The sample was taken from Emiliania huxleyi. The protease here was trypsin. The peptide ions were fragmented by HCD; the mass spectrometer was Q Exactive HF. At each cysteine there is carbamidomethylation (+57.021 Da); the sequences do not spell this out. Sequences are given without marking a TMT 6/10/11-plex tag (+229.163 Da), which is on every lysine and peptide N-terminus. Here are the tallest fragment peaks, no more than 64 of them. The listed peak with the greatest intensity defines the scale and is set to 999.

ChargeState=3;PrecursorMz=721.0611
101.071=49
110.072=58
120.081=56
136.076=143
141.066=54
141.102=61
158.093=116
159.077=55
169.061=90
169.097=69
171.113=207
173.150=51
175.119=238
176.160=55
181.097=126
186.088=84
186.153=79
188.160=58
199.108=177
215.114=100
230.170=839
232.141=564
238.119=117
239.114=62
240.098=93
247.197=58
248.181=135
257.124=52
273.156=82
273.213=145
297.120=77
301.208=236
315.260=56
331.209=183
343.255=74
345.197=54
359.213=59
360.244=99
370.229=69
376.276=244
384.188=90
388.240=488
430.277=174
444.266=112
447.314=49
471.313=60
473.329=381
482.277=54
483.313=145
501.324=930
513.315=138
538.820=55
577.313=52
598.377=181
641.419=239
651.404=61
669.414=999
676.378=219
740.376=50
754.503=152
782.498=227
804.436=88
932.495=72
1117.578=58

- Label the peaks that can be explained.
  b5 669.41, b3 501.32, tag ion 230.17, y2 232.14, b2 388.24, a3 473.33, a5 641.42, y1 175.12, b1 301.21, b6 782.50, y6-CH4SO 676.38, internal PT-CO 171.11, y3 331.21, b4 598.38, internal PT 199.11, y4 430.28, a6 754.50, b3-H2O 483.31, a1 273.21, Imm-Y 136.08, y5-CH4SO 513.32, internal PT-H2O 181.10, y1-NH3 158.09, y2-NH3 215.11, a2 360.24, internal PTGQ 384.19, y7-CH4SO 804.44, internal GQ 186.09, y8-CH4SO 932.50, b2-H2O 370.23, internal PA 169.10, b5-H2O 651.40, internal PA-CO 141.10, y10-CH4SO 1117.58, internal TG 159.08, internal TG-H2O 141.07, internal QQ 257.12, y5 577.31, y6 740.38, Imm-Q 101.07

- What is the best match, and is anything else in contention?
  ASLPALPTGQQQYM[+15.9949]VVGR [99%]

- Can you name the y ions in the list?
  y1, y2, y3, y4, y5 and y6.

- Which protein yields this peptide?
  60S ribosomal protein L18a (EMIHUDRAFT_420028, R1FZM9), residues 6 to 23.

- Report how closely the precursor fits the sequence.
  The calculated m/z equals 721.0594; accordingly, the error equals +2.3 ppm.